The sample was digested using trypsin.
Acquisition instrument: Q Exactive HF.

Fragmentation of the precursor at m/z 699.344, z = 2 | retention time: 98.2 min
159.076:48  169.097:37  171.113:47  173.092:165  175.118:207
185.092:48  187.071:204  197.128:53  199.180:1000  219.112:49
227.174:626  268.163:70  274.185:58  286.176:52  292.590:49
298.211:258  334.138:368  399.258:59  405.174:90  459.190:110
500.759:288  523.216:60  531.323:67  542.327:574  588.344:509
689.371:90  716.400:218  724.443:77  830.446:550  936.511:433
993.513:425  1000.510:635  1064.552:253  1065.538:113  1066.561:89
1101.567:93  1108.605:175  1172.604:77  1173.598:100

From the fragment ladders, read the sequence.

At charge 2+, a precursor m/z of 699.344 gives a neutral mass of 1396.673 Da.

Series: y; read from: C-terminus; start: water plus a proton (19.018):
y1 175.118: +156.100 = R
y2 274.185: +99.067 = V
y? 531.323: +257.138 = a gap that could be E + K, or R + T
y? 588.344: +57.021 = G
y? 716.400: +128.056 = Q
y? 830.446: +114.046 = N
y? 993.513: +163.067 = Y
y? 1064.552: +71.039 = A
Whole peptide (MH+) minus the last y ion: 333.13 = a gap that could be F + W, or M(+15.99) + W

b series read N-terminus first; origin at a proton (1.007):
b? 187.071: +186.064 = a gap that could be W, or A + D, or E + G
b? 334.138: +147.067 = F
b? 405.174: +71.036 = A

The steps fix (186.064 Da)FAYNQG(257.138 Da)VR, where a mass stands for residues that they leave open.

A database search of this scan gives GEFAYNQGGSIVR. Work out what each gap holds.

- GE: calculated 186.064, observed 186.064
- GSI: calculated 257.138, observed 257.138
Its calculated mass is 1396.674 Da, and the precursor gives 1396.673.

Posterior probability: 99%
Peak identities: 159.076 -> a2, 175.118 -> y1, 187.071 -> b2, 274.185 -> y2, 334.138 -> b3, 405.174 -> b4, 531.323 -> y5, 588.344 -> y6, 716.400 -> y7, 830.446 -> y8, 993.513 -> y9, 1064.552 -> y10